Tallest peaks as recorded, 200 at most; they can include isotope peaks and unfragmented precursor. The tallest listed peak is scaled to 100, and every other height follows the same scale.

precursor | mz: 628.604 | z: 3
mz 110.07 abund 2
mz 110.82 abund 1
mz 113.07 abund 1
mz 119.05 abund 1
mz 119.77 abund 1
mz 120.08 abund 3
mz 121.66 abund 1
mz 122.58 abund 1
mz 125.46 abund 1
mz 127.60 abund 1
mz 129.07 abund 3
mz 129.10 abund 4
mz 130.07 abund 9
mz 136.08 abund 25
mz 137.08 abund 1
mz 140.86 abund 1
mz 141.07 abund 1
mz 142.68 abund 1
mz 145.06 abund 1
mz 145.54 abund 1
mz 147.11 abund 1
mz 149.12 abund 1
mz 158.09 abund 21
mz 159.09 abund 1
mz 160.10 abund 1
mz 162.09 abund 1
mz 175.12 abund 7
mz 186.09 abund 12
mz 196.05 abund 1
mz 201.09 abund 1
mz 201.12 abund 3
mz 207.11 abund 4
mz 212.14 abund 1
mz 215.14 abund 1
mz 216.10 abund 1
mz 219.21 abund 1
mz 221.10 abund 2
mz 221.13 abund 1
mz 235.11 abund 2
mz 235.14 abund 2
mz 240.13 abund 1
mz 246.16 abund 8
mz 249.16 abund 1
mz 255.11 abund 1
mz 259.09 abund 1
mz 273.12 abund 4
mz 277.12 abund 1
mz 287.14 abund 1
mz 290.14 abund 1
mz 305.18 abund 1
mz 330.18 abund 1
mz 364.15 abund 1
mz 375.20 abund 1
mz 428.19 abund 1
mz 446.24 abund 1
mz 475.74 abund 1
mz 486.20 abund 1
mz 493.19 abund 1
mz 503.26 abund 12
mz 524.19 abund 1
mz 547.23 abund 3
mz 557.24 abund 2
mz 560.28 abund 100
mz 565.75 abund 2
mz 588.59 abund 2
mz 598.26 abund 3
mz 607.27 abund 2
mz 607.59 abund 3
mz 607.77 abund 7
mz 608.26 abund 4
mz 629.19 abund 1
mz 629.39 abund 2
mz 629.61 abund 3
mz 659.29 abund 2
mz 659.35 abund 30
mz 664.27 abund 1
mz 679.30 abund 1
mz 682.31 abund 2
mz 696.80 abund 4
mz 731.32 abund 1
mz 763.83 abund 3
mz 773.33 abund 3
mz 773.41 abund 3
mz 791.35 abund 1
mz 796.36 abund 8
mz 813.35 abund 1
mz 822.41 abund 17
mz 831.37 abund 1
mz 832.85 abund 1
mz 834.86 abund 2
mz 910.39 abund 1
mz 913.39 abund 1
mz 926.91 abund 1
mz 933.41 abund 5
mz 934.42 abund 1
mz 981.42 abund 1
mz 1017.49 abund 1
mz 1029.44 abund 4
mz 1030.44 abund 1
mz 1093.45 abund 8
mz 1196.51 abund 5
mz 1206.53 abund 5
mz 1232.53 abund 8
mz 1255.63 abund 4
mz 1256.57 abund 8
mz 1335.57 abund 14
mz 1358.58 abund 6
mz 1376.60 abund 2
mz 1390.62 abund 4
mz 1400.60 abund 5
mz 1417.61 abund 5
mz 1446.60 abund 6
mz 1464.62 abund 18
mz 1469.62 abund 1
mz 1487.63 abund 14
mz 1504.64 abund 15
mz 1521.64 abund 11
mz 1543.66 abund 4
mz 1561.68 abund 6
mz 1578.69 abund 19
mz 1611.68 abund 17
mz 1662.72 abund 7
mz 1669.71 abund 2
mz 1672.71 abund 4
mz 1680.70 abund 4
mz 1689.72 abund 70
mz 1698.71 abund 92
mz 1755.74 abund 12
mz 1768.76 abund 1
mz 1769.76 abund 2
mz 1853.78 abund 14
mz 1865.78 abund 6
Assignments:
ion	m/z
y1 +R	175.12
y2 +D	290.14
y5 +YTQ	682.31
y6 +N	796.36
y7 +H	933.41
y8 +C(cam)	1093.45
y8²⁺	547.23
y9 +L	1206.53
y10 +E	1335.57
y11 +E	1464.62
y12 +F	1611.68
y13 +S	1698.71
y14 +A	1769.76
b2 +(cam)-GA	186.09
b3 +S	273.12
y10-H2O²⁺	659.29
y11-H2O	1446.60
y13-H2O	1680.70
b3-H2O	255.11
a2	158.09
int(SFE)	364.15
int(SFEE)	493.19
H immonium	110.07
F immonium	120.08
Y immonium	136.08
Y immonium 13C	137.08
Sequence: (cam)-GASFEELC(cam)HNYTQDR (0.80)
Neutral mass: 1882.790 Da

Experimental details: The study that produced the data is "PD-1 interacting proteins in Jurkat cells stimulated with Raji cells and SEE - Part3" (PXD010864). Biological source: Homo sapiens. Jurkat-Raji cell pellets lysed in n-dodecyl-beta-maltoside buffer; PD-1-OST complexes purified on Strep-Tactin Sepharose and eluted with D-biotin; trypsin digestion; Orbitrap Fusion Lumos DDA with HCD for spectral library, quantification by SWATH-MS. Sample details: strain: Jurkat T cells with Raji B cells; material: cell lysate; extract: Strep-Tactin affinity purification of PD-1 complexes. The digest was prepared with trypsin. Tandem mass spectra were obtained on Orbitrap Fusion Lumos. Where isotope peaks gave a fragment's charge, it was converted to its singly charged m/z.